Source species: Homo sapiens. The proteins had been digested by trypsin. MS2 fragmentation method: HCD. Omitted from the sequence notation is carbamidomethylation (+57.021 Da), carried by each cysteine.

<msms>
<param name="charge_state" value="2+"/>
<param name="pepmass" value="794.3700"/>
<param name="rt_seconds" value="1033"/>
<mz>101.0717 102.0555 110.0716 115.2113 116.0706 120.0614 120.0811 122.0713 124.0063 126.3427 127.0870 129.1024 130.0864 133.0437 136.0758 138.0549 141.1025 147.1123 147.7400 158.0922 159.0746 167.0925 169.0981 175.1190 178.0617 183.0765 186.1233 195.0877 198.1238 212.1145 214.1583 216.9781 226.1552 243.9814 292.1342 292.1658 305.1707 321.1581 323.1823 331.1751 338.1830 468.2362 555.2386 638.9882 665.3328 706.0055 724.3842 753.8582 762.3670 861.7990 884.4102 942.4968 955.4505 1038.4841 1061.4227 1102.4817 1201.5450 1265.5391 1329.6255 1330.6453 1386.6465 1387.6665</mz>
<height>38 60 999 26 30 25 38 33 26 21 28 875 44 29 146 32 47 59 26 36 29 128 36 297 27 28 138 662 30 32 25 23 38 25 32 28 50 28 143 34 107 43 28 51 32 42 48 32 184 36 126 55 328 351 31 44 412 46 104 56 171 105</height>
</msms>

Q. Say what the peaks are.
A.
| m/z | ion |
|---|---|
| 110.0716 | immonium H |
| 195.0877 | b2 |
| 1201.5450 | y9-CH4SO |
| 1038.4841 | y8-CH4SO |
| 955.4505 | y7 |
| 175.1190 | y1 |
| 762.3670 | prec-CH4SO++ |
| 136.0758 | immonium Y |
| 323.1823 | b3 |
| 186.1233 | int. GK |
| 167.0925 | a2 |
| 884.4102 | y6 |
| 338.1830 | y2 |
| 305.1707 | b3-H2O |
| 724.3842 | y5 |
| 1265.5391 | y9 |
| 1102.4817 | y8 |
| 468.2362 | b4-H2O |
| 158.0922 | y1-NH3 |
| 133.0437 | immonium C(cam) |
| 292.1658 | int. KY |
| 321.1581 | y2-NH3 |

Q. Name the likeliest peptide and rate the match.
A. HGKYM[Oxidation]ACCLLYR (0.90)

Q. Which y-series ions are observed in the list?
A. y1, y2, y5, y6, y7, y8 and y9.